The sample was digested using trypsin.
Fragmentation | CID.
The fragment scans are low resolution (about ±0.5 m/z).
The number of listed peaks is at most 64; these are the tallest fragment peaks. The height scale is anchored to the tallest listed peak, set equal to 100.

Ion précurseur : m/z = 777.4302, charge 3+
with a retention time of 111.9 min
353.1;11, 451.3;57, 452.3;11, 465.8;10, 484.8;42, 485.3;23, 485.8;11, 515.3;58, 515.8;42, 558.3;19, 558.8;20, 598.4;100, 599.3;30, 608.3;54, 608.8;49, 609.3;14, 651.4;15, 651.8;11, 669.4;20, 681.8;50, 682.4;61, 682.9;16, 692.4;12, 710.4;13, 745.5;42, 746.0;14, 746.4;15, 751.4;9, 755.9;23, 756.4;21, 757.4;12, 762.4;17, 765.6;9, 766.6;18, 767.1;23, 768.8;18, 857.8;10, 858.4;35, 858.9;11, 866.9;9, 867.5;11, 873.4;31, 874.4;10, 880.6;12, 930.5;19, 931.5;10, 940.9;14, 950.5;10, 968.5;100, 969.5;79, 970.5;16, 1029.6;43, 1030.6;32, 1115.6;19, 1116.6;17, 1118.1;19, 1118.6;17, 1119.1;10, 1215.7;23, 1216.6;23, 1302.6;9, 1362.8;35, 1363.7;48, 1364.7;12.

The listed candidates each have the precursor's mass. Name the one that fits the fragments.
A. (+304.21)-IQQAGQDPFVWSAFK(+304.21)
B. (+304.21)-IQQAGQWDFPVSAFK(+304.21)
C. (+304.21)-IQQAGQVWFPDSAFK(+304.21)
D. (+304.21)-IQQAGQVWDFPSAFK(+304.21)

(+304.21)-IQQAGQVWFPDSAFK(+304.21), candidate C. Matched b and y ions by option: 6 for A, 8 for B, 14 for C and 11 for D.

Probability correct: 0.99
Fragment assignments: 451.3 y1, 452.3 y1 isotope, 484.8 y6^2, 515.3 b7^2, 558.8 y7^2, 598.4 y2, 599.3 y2 isotope, 608.3 b8^2, 651.8 y8^2, 669.4 y3, 682.4 b9^2, 745.5 b4, 755.9 y10-H2O^2, 756.4 y4, 757.4 y4 isotope, 866.9 b13^2, 930.5 b6, 931.5 b6 isotope, 968.5 y6, 969.5 y6 isotope, 1029.6 b7, 1030.6 b7 isotope, 1115.6 y7, 1116.6 y7 isotope, 1215.7 b8, 1362.8 b9